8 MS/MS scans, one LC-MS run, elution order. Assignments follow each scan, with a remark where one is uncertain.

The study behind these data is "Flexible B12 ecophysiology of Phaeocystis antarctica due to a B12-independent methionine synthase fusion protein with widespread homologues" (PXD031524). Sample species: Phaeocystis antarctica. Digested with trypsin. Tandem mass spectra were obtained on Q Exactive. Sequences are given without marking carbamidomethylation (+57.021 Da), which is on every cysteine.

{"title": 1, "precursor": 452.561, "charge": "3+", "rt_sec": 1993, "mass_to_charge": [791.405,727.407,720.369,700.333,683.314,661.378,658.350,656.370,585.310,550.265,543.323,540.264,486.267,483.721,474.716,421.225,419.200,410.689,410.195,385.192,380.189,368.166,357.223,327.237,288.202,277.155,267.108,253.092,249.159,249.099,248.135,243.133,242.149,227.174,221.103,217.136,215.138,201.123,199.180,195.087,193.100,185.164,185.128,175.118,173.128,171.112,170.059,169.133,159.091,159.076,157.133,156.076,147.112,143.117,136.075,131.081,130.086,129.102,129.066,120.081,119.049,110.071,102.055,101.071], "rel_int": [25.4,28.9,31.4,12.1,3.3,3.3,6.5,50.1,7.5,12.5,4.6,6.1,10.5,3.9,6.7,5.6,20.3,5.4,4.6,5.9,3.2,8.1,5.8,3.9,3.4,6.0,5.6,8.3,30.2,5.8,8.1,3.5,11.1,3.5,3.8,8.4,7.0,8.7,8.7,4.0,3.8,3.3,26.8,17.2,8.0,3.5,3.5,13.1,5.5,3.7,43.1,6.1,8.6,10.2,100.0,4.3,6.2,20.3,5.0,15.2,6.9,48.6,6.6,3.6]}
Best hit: YLLEHDTVH(ox)GR 50%
Assigned peaks: [(102.06, "imm(E)"), (110.07, "imm(H)"), (136.08, "imm(Y)"), (175.12, "y(1)"), (193.10, "y(3)++"), (249.16, "a(2)"), (277.16, "b(2)"), (368.17, "y(3)-NH3"), (380.19, "LEH internal"), (385.19, "y(3)"), (410.20, "y(7)-H2O++"), (410.69, "y(7)-NH3++"), (419.20, "y(7)++"), (474.72, "y(8)-H2O++"), (483.72, "y(8)++"), (540.26, "y(9)++"), (585.31, "y(5)"), (683.31, "y(6)-NH3"), (700.33, "y(6)")]

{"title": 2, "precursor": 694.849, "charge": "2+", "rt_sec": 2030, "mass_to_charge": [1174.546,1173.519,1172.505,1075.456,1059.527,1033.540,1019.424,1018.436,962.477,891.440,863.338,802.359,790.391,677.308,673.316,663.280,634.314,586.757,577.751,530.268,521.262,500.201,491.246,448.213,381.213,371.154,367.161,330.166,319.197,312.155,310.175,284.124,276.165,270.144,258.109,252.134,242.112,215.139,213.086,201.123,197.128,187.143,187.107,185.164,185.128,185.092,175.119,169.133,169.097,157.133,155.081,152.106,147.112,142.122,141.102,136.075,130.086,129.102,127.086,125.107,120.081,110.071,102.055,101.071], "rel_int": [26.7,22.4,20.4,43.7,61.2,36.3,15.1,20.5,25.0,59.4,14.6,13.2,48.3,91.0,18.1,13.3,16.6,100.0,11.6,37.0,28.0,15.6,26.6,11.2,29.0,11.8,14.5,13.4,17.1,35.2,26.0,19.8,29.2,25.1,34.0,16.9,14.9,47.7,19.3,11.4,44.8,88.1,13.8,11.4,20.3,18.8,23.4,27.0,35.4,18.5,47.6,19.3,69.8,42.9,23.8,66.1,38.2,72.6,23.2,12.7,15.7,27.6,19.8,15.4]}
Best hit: LTDPATLGEGDTAK 99%
Assigned peaks: [(102.06, "imm(E)"), (129.10, "y(1)-H2O"), (130.09, "y(1)-NH3"), (147.11, "y(1)"), (187.14, "a(2)"), (197.13, "b(2)-H2O"), (201.12, "y(2)-NH3"), (215.14, "b(2)"), (252.13, "PAT-H2O internal"), (270.14, "PAT internal"), (284.12, "DPA internal"), (312.16, "b(3)-H2O"), (319.20, "y(3)"), (330.17, "b(3)"), (491.25, "y(5)"), (521.26, "y(11)-H2O++"), (530.27, "y(11)++"), (677.31, "y(7)"), (790.39, "y(8)"), (891.44, "y(9)"), (962.48, "y(10)"), (1059.53, "y(11)"), (1174.55, "y(12)")]

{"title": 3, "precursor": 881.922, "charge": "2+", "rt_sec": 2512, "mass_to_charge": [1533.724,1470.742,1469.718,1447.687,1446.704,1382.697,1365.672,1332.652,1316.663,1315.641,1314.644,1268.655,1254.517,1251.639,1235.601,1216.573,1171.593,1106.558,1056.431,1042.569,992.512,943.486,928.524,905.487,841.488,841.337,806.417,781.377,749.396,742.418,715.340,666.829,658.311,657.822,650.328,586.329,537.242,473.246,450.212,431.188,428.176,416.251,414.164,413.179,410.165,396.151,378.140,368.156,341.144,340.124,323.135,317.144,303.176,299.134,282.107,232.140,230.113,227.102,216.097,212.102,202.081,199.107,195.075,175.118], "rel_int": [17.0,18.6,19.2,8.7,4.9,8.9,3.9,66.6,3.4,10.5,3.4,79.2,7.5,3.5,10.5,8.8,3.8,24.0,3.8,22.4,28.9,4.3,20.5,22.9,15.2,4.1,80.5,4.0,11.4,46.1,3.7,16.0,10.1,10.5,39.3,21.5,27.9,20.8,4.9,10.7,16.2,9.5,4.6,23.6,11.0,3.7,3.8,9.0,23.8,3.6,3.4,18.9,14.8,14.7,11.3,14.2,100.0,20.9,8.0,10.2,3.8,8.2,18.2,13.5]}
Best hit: SAASGGEGVFCIKH(ox)GGGR 25%
Assigned peaks: [(175.12, "y(1)"), (202.08, "SGG internal"), (212.10, "b(3)-H2O"), (216.10, "ASG internal"), (230.11, "b(3)"), (232.14, "y(2)"), (299.13, "b(4)-H2O"), (317.14, "b(4)"), (413.18, "b(6)-H2O"), (431.19, "b(6)"), (657.82, "y(12)-H2O++"), (658.31, "y(12)-NH3++"), (666.83, "y(12)++"), (715.34, "y(14)-NH3++"), (1314.64, "y(12)-H2O"), (1315.64, "y(12)-NH3"), (1332.65, "y(12)"), (1446.70, "y(14)"), (1533.72, "y(15)")]

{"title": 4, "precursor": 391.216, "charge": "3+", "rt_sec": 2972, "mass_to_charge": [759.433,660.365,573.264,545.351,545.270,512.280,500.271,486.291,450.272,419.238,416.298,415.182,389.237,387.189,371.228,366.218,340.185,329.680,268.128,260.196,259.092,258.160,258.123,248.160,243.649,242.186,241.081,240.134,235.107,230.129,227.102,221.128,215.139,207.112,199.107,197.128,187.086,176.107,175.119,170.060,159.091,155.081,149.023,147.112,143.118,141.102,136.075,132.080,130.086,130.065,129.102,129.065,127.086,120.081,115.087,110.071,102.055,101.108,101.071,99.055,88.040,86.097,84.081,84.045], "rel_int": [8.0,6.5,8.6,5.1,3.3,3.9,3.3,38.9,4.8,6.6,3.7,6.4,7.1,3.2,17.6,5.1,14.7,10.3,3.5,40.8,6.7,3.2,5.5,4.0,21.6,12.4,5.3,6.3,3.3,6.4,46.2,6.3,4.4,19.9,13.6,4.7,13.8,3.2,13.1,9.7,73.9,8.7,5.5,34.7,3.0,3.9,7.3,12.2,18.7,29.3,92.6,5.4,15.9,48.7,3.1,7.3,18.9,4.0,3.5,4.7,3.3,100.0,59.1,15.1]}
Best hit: GPAWVDELRK at M+1 70%
Assigned peaks: [(84.05, "imm(E-H2O)"), (84.08, "imm(K-NH3)"), (86.10, "imm(L/I)"), (88.04, "imm(D)"), (101.11, "imm(K)"), (102.06, "imm(E)"), (127.09, "a(2)"), (129.10, "y(1)-H2O"), (130.09, "y(1)-NH3"), (147.11, "y(1)"), (155.08, "b(2)"), (159.09, "imm(W)"), (416.30, "y(3)"), (660.37, "y(5)"), (759.43, "y(6)")]

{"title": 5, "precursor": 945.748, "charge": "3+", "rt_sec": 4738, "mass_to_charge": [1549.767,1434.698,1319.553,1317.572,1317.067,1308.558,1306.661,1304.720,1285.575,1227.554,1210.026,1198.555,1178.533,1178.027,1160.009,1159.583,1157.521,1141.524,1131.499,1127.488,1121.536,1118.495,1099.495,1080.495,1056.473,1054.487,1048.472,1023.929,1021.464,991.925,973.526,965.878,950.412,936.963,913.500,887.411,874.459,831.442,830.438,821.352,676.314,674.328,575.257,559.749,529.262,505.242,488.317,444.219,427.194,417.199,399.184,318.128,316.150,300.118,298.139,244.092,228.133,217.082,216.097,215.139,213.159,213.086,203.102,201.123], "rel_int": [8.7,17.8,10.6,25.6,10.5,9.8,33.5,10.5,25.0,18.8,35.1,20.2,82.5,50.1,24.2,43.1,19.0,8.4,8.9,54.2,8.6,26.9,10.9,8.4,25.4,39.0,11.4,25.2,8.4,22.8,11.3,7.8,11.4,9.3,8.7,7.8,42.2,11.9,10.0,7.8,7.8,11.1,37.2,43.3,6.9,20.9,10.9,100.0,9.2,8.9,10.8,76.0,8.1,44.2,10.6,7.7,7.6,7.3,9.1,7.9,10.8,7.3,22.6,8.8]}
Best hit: TTDVTGTIVQFTGDDGSPAEM(ox)VMPGDR with a sodium ion in place of a proton (+21.982 Da) (unlocalised) 40%
Assigned peaks: [(203.10, "b(2)"), (298.14, "PAE internal"), (300.12, "b(3)-H2O"), (316.15, "TDV internal"), (318.13, "b(3)"), (399.18, "b(4)-H2O"), (417.20, "b(4)"), (427.19, "y(4)-NH3"), (444.22, "y(4)"), (559.75, "y(10)++"), (575.26, "b(6)"), (674.33, "y(6)"), (676.31, "b(7)"), (821.35, "y(7)"), (950.41, "y(8)"), (965.88, "y(18)-NH3++"), (991.93, "y(19)-CH4SO++"), (1023.93, "y(19)++"), (1118.50, "y(10)"), (1141.52, "y(11)-CH4SO"), (1178.03, "y(23)-CH4SO++"), (1178.53, "y(23)-CH4SO++ isotope"), (1198.56, "y(12)-CH4SO"), (1210.03, "y(23)++"), (1308.56, "y(25)-NH3++"), (1317.07, "y(25)++"), (1317.57, "y(25)++ isotope")]

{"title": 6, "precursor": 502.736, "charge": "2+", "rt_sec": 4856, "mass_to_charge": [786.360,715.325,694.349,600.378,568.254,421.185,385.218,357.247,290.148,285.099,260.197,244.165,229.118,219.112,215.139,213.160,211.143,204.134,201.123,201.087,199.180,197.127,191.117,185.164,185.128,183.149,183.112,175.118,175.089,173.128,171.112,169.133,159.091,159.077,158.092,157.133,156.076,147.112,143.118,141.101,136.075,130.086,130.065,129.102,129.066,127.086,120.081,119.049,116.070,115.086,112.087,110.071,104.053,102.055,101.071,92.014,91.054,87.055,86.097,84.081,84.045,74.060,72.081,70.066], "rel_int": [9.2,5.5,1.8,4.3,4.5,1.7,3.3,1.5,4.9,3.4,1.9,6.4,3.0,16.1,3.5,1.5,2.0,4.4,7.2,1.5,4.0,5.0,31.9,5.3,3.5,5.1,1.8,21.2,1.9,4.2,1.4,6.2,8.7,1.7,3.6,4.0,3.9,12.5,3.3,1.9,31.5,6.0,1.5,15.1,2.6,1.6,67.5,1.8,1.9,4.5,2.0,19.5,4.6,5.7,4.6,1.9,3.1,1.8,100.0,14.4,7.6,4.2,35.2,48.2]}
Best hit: AFAFFMDR 75%
Assigned peaks: [(104.05, "imm(M)"), (112.09, "imm(R-NH3)"), (120.08, "imm(F)"), (158.09, "y(1)-NH3"), (175.12, "y(1)"), (191.12, "a(2)"), (219.11, "b(2)"), (290.15, "b(3)"), (421.19, "y(3)"), (568.25, "y(4)"), (715.33, "b(6)"), (786.36, "y(6)")]

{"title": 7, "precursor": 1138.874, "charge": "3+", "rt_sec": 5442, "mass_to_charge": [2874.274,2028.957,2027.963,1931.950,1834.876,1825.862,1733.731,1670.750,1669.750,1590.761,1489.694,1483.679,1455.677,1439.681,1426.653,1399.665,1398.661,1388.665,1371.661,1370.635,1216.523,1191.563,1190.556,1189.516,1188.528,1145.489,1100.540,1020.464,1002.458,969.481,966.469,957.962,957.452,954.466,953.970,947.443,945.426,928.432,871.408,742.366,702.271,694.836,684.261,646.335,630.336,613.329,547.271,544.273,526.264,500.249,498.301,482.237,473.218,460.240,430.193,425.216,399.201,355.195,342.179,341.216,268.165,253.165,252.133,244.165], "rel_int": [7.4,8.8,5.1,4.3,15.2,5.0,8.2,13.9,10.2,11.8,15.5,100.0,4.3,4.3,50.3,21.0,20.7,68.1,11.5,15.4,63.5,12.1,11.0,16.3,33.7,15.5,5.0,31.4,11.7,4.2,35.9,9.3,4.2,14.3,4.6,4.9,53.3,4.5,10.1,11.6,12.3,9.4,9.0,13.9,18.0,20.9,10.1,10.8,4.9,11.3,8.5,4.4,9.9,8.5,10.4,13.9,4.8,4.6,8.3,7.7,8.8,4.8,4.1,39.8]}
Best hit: LRLDDEEGGCAPLGPPFTTPTGIGW(ox)DVSSEPK 55%
Assigned peaks: [(244.17, "y(2)"), (252.13, "GPP internal"), (253.17, "b(2)-NH3"), (268.17, "PLG internal"), (342.18, "PPF internal"), (355.20, "y(3)-H2O"), (399.20, "GPPF internal"), (460.24, "y(4)"), (473.22, "y(8)-H2O++"), (498.30, "b(4)"), (544.27, "PPFTT internal"), (547.27, "y(5)"), (613.33, "b(5)"), (646.34, "y(6)"), (694.84, "y(13)++"), (742.37, "b(6)"), (871.41, "b(7)"), (928.43, "b(8)"), (945.43, "y(8)-H2O"), (957.96, "y(18)-NH3++"), (966.47, "y(18)++"), (1002.46, "y(9)-H2O"), (1020.46, "y(9)"), (1145.49, "b(10)"), (1188.53, "a(11)"), (1190.56, "y(11)"), (1191.56, "y(11) isotope"), (1216.52, "b(11)"), (1388.67, "y(13)"), (1398.66, "a(13)"), (1399.67, "a(13) isotope"), (1426.65, "b(13)"), (1455.68, "a(14)"), (1483.68, "b(14)"), (1590.76, "y(15)"), (1834.88, "y(17)"), (1931.95, "y(18)")]

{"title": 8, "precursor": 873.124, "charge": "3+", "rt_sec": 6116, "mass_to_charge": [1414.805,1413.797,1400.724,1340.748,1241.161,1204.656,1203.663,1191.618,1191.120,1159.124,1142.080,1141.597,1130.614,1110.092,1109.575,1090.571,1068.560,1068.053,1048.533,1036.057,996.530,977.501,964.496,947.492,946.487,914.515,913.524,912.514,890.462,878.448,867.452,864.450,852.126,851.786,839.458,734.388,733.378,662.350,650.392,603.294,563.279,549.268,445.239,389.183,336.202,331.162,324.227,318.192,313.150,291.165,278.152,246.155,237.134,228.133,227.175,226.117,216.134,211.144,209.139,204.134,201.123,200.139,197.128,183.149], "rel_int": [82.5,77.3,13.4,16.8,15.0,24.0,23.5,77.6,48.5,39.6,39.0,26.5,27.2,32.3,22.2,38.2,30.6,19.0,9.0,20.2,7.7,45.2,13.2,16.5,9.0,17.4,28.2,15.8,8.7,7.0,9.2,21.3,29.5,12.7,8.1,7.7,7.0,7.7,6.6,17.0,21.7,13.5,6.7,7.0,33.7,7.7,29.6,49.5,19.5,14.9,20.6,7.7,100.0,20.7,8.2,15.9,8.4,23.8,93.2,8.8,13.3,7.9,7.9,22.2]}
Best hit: HVVFGSVTGGM(ox)DVVK(me3)AIEAVGSQSGK 35%
Assigned peaks: [(204.13, "y(2)"), (209.14, "a(2)"), (228.13, "AVG internal"), (237.13, "b(2)"), (291.17, "y(3)"), (318.19, "b(3)-H2O"), (336.20, "b(3)"), (563.28, "y(6)"), (662.35, "y(7)"), (733.38, "y(8)"), (851.79, "p-CH4SO+++"), (852.13, "p-CH4SO+++ isotope"), (867.45, "y(17)++"), (946.49, "y(19)++"), (1036.06, "y(22)-CH4SO++"), (1068.05, "y(22)++"), (1068.56, "y(22)++ isotope"), (1141.60, "y(23)++"), (1159.12, "y(24)-CH4SO++"), (1191.12, "y(24)++"), (1191.62, "y(24)++ isotope"), (1414.81, "y(14)")]